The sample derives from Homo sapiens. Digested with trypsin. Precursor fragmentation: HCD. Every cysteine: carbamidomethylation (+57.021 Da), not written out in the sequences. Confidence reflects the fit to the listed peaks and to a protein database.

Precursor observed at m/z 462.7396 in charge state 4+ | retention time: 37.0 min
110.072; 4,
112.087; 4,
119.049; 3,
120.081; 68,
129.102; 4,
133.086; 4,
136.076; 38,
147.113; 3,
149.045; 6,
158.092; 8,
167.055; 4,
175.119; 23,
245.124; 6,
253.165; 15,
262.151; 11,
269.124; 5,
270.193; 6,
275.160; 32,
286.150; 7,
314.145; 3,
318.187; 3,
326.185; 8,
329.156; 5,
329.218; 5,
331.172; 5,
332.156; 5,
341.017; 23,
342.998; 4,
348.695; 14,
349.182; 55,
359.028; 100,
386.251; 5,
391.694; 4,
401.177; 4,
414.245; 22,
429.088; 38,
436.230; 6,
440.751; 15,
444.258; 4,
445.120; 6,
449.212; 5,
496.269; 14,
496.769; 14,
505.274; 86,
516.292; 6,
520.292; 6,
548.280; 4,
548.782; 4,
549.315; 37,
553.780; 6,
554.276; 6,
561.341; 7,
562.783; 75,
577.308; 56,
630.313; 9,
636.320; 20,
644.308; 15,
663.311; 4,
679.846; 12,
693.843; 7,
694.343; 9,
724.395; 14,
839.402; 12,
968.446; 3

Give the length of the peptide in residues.
15 residues in total.

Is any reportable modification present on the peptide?
No modifications to list.

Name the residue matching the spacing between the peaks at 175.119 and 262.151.
The observed gap, 87.032, agrees with the residue mass of serine (S), 87.032.

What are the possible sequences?
IRSGYFDERYVLSSR - secure, 99%

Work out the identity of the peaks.
505.274	y8^2
562.783	b9^2
120.081	Imm-F
577.308	b5
349.182	y3
136.076	Imm-Y
549.315	a5
175.119	y1
414.245	b4
636.320	y10^2
644.308	b10^2
440.751	y7^2
253.165	b2-17
496.769	y8-18^2 isotope
496.269	y8-18^2
724.395	y6
839.402	b7
262.151	y2
694.343	b11^2 isotope
158.092	y1-17
693.843	b11^2
286.150	ER internal
554.276	y9-17^2
270.193	b2
245.124	y2-17
449.212	ERY internal
331.172	y3-18
332.156	y3-17
386.251	a4
112.087	Imm-R-17
401.177	DER internal
444.258	y4-18
548.280	ERYV internal
968.446	b8

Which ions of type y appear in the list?
y1, y2, y3, y6, y7, y8 and y10.